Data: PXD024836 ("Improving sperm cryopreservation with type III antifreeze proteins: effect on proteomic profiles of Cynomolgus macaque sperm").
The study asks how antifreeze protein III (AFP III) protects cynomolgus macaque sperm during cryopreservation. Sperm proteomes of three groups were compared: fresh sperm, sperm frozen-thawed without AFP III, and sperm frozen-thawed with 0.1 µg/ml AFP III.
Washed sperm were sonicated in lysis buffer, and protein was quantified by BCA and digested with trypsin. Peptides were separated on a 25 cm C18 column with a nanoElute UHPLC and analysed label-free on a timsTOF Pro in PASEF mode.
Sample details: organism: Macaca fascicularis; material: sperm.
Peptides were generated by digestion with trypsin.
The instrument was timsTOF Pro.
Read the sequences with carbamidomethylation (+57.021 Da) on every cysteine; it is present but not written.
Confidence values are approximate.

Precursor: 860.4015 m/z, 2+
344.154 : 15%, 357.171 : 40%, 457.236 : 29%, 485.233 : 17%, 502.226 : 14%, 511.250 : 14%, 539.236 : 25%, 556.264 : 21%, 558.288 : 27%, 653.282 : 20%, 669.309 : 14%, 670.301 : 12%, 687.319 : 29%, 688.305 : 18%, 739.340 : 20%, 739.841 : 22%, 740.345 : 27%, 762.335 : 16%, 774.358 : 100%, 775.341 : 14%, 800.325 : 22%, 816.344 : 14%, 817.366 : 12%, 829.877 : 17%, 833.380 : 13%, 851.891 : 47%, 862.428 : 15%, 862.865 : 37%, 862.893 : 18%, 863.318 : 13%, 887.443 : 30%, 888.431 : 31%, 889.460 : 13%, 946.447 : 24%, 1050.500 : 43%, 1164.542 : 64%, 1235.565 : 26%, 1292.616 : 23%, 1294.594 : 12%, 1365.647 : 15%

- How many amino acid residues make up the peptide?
  Residue count: 16.

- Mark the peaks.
  344.154 y3 +TSH
457.236 y4 +L
558.288 y5 +T
687.319 y6 +E
774.358 y7 +S
887.443 y8 +L
1050.500 y9 +Y
1164.542 y10 +N
1235.565 y11 +A
1292.616 y12 +G
739.340 y14²⁺ +NA
357.171 b3 +IEN
485.233 b5 +AG
556.264 b6 +A
670.301 b7 +N
833.380 b8 +Y
946.447 b9 +L
669.309 y6-H2O
539.236 b6-NH3
653.282 b7-NH3
816.344 b8-NH3
851.891 precursor-NH3²⁺
739.841 y14²⁺ 13C
740.345 y14²⁺ 13C2

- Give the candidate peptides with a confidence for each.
  IENAGANYLSETLTSH [0.99]

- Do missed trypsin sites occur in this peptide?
  Count: 0.

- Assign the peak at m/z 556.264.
  Identity of m/z 556.264: b6 - the first 6 residues (IENAGA), charge 1+.